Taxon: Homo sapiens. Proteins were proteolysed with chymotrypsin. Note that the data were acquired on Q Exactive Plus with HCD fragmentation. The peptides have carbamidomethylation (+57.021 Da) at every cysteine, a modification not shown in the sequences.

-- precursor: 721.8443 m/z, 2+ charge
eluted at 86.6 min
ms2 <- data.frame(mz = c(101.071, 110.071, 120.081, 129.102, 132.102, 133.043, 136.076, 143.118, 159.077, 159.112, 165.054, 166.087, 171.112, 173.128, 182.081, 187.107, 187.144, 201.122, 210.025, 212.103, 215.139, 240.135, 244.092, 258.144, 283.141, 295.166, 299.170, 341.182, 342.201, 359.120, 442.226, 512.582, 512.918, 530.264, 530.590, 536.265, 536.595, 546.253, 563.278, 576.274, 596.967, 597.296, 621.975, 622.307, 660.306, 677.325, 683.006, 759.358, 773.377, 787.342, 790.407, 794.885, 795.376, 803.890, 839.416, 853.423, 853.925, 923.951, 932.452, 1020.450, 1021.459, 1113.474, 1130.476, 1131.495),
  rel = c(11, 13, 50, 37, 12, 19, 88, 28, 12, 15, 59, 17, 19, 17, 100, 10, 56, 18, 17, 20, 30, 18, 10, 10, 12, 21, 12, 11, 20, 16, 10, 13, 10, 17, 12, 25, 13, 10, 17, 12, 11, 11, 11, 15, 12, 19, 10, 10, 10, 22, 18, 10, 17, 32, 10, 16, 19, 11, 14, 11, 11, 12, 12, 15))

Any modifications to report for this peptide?
Modifications to report: none.

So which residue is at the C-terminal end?
That is tyrosine (Y).

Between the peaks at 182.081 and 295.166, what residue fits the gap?
The spacing comes out at 113.085. That corresponds to leucine or isoleucine (L/I), residue mass 113.084.

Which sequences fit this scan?
  TIYNANIDDAGIY: very strong, 99%

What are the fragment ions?
182.081 [y1] | 295.166 [y2] | 215.139 [b2] | 563.278 [b5] | 677.325 [b6] | 790.407 [b7] | 546.253 [b5-NH3] | 773.377 [b7-NH3] | 1131.495 [b11-NH3] | 187.144 [a2] | 244.092 [int. DAG] | 299.170 [int. ANI] | 359.120 [int. DDAG] | 136.076 [imm(Y)]

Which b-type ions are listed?
b2, b5, b6 and b7.

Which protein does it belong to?
Neural cell adhesion molecule 1 (NCAM1, P13591), residues 82 to 94.